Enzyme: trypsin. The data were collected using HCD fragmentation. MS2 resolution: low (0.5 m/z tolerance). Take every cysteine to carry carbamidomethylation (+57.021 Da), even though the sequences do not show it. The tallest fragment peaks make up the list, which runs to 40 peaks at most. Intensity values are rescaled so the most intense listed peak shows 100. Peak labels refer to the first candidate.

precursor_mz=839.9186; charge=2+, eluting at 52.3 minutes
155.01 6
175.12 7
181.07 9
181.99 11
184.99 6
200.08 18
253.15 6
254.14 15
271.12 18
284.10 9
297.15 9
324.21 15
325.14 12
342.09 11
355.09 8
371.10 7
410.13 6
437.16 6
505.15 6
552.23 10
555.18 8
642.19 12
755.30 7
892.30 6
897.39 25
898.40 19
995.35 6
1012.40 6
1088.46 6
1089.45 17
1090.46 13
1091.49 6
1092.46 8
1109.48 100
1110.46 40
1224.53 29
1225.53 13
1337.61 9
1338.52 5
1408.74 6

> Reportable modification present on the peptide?
No reportable modification.

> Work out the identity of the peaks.
175.12	y1 +R
505.15	y4 +AVC
642.19	y5 +H
755.30	y6 +L
897.39	y8 +AA
1012.40	y9 +D
1109.48	y10 +P
555.18	y10++
1224.53	y11 +D
1337.61	y12 +I
1408.74	y13 +A
200.08	b2 +QA
271.12	b3 +A
342.09	b4 +A
995.35	y9-NH3
1092.46	y10-NH3
181.99	b2-H2O
253.15	b3-H2O
254.14	b3-NH3
324.21	b4-H2O
437.16	b5-H2O
552.23	b6-H2O
1110.46	y10 isotope
1225.53	y11 isotope
1338.52	y12 isotope

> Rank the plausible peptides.
1. QAAAIDPDAALHAVCR - 0.99

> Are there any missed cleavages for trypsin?
The peptide contains none.

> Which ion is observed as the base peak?
The peak at m/z 1109.48 is assigned to y10, which represents the last 10 residues (PDAALHAVCR), charge 1+.